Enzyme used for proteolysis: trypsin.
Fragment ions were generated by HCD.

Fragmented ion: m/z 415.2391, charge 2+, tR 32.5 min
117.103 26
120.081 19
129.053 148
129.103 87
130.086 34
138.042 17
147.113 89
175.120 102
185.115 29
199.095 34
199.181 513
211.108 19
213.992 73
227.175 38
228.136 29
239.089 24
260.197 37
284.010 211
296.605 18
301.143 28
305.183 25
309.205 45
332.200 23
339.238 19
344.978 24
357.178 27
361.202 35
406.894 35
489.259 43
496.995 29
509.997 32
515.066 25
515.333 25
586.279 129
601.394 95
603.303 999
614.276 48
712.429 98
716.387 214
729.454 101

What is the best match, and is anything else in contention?
LINQWR (0.99)

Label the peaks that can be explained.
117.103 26 ?
120.081 19 ?
129.053 148 ?
129.103 87 ?
130.086 34 ?
138.042 17 ?
147.113 89 ?
175.120 102 y1+
185.115 29 ?
199.095 34 ?
199.181 513 a2+
211.108 19 ?
213.992 73 ?
227.175 38 b2+
228.136 29 IN internal
239.089 24 ?
260.197 37 ?
284.010 211 ?
296.605 18 ?
301.143 28 ?
305.183 25 ?
309.205 45 ?
332.200 23 ?
339.238 19 ?
344.978 24 ?
357.178 27 ?
361.202 35 y2+
406.894 35 ?
489.259 43 y3+
496.995 29 ?
509.997 32 ?
515.066 25 ?
515.333 25 ?
586.279 129 y4-NH3+
601.394 95 ?
603.303 999 y4+
614.276 48 ?
712.429 98 ?
716.387 214 y5+
729.454 101 ?

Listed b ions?
b2.

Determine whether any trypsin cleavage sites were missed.
No.

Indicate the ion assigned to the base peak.
That peak, m/z 603.303, is y4+: the last 4 residues (NQWR), charge 1+.

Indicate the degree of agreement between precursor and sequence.
Using the theoretical m/z of 415.2376, one obtains an error of +3.6 ppm.